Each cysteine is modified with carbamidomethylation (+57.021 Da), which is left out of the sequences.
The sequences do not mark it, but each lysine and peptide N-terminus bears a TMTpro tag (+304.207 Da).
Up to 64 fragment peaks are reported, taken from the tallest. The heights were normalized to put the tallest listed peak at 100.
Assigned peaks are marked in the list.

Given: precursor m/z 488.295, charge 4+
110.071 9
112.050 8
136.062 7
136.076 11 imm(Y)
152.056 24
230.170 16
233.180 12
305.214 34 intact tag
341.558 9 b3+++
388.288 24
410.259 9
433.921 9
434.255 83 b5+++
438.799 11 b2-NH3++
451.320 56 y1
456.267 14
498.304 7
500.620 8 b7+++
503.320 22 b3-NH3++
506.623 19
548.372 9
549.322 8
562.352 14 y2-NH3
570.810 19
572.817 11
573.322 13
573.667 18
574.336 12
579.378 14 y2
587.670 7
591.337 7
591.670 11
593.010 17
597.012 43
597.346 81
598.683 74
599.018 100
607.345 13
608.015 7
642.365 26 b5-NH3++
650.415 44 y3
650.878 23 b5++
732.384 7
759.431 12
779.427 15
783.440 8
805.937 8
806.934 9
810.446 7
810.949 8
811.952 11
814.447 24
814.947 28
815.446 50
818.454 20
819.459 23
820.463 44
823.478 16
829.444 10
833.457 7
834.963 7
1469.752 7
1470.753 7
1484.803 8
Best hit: RKEYDAQK
Match probability: 0.90
Modifications: only the fixed ones
Molecular formula: C68[13C]21H147N17[15N]6O24
Explained intensity: 27%
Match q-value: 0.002
Protein match: Leucine-rich repeat-containing protein 59 (Lrrc59, Q922Q8)
Residues: 200-207
Organism: Mus musculus
Precursor neutral mass: 1949.151 Da
Order not shown by the fragments: R1-E3, Y4-D5

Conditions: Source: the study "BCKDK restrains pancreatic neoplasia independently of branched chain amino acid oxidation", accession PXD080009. Derived from Mus musculus. The sample: material: pancreas tissue; extract: phosphopeptide enrichment (Fe-NTA). Protein cleavage by trypsin. Fragmentation was carried out by HCD, with Orbitrap Fusion Lumos as the instrument.